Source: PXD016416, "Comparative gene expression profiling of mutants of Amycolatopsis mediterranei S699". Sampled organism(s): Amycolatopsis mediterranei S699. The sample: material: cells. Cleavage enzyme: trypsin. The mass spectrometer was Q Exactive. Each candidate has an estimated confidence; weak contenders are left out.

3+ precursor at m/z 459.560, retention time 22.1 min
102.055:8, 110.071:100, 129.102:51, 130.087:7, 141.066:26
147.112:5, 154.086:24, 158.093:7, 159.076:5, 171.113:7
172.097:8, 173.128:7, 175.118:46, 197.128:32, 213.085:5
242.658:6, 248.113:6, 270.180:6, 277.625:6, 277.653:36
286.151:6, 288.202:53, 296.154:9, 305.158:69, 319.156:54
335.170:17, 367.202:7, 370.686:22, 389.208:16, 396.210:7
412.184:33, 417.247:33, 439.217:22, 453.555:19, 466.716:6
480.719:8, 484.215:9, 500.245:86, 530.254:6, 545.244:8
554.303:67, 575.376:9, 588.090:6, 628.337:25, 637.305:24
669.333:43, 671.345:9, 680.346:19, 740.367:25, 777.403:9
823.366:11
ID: ERVDHADHELR
Confidence: 0.99
Modified residues: none; Theoretical neutral mass: 1375.6593 Da; Matched intensity: 64%; Cleavages seen: 8 of 10; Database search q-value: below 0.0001; Organism: Amycolatopsis mediterranei
Fragment assignments:
102.055:8 a1, 110.071:100 immonium H, 129.102:51 n/a, 130.087:7 n/a, 141.066:26 n/a
147.112:5 n/a, 154.086:24 n/a, 158.093:7 y1-NH3, 159.076:5 n/a, 171.113:7 n/a
172.097:8 n/a, 173.128:7 n/a, 175.118:46 y1, 197.128:32 n/a, 213.085:5 n/a
242.658:6 n/a, 248.113:6 n/a, 270.180:6 n/a, 277.625:6 n/a, 277.653:36 y4++
286.151:6 b2, 288.202:53 y2, 296.154:9 n/a, 305.158:69 n/a, 319.156:54 b5++
335.170:17 y5++, 367.202:7 n/a, 370.686:22 y6++, 389.208:16 n/a, 396.210:7 n/a
412.184:33 b7++, 417.247:33 y3, 439.217:22 y7++, 453.555:19 precursor-H2O+++, 466.716:6 n/a
480.719:8 b8++, 484.215:9 n/a, 500.245:86 b4, 530.254:6 n/a, 545.244:8 b9++
554.303:67 y4, 575.376:9 n/a, 588.090:6 n/a, 628.337:25 n/a, 637.305:24 b5
669.333:43 y5, 671.345:9 n/a, 680.346:19 n/a, 740.367:25 y6, 777.403:9 n/a
823.366:11 b7